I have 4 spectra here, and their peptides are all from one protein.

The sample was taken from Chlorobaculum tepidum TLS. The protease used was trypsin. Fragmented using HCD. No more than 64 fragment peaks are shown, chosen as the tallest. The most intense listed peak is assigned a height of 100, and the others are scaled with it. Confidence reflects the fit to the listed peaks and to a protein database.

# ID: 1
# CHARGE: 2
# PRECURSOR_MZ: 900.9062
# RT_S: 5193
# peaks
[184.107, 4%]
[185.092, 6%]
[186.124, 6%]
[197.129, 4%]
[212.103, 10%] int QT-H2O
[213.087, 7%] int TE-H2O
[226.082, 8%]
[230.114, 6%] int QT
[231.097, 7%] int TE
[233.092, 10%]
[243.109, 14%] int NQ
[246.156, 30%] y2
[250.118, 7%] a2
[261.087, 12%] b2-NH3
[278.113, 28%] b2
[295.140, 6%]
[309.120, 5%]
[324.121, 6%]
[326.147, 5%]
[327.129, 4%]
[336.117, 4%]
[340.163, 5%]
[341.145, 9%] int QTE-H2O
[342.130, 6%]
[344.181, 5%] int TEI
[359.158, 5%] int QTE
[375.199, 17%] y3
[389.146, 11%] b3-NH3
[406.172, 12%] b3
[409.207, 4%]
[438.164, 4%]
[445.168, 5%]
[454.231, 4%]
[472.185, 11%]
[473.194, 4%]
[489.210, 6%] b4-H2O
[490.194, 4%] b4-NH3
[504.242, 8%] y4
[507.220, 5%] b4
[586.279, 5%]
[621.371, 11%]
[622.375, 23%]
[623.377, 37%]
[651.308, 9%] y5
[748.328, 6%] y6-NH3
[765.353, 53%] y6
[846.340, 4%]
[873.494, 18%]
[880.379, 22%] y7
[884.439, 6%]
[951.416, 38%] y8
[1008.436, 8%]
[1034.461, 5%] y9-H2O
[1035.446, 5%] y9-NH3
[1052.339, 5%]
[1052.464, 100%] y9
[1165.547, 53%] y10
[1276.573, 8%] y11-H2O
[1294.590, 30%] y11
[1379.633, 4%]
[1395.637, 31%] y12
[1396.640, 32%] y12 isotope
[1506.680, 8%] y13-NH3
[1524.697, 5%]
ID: YNQTEITADNFEEAR (99%)

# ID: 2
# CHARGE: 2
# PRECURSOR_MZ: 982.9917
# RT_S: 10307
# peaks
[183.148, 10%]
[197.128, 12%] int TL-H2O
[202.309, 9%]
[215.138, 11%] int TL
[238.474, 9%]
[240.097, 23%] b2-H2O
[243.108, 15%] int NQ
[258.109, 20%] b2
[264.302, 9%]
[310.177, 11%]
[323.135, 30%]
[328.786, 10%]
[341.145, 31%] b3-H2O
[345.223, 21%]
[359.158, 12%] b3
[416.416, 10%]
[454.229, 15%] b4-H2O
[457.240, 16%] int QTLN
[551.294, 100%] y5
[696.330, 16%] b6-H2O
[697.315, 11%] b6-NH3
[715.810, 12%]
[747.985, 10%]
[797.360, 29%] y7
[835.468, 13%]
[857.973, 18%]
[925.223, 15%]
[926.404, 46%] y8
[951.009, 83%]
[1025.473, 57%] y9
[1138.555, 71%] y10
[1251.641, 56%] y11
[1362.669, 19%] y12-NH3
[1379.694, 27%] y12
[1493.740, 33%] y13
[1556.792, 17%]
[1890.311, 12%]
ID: EQTLNQLLVEMDGFTAR (99%)

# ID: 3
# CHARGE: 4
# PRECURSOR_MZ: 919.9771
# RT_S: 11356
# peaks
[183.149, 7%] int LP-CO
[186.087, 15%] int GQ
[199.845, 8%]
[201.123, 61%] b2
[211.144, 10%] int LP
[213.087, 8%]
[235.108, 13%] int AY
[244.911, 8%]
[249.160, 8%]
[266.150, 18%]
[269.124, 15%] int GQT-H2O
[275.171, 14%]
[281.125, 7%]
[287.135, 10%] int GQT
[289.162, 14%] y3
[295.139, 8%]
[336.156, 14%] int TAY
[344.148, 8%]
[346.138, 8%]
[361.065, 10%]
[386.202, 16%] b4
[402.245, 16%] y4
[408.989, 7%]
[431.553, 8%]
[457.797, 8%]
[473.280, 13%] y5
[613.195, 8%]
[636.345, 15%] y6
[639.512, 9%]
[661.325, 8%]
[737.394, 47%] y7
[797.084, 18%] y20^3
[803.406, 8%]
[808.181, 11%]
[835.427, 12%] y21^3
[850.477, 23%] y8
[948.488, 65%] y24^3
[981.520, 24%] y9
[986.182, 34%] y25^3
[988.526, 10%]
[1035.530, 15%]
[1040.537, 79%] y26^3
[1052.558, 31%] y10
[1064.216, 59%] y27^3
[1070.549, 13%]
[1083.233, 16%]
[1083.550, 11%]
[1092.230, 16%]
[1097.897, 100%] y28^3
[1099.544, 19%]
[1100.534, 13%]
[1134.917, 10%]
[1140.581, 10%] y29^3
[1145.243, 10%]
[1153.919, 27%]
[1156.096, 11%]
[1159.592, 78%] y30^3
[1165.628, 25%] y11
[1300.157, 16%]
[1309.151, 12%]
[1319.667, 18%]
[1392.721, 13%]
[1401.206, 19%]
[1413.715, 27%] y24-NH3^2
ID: SLGQTAYLPLEDRYTQNREYLIAMITYALGGR (99%)

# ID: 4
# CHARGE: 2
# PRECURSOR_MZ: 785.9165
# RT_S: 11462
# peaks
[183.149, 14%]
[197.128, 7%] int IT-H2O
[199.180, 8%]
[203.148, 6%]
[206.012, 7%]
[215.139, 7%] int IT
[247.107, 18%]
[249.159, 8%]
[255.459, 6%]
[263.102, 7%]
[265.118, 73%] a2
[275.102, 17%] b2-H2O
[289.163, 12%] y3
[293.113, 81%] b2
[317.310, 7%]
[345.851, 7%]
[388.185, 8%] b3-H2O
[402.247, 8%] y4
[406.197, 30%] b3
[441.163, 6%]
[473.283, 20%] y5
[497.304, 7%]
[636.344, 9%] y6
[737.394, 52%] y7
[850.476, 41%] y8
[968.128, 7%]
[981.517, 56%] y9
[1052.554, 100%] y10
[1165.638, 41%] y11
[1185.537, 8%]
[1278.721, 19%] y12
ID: EYLIAMITYALGGR (99%)

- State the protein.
  ATP-dependent zinc metalloprotease FtsH (ftsH-2, Q8KFM5).

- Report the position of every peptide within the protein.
  EQTLNQLLVEMDGFTAR (329-345), YNQTEITADNFEEAR (432-446), SLGQTAYLPLEDRYTQNREYLIAMITYALGGR (499-530), EYLIAMITYALGGR (517-530).

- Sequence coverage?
  Covered: 64 of 659 residues = 10%.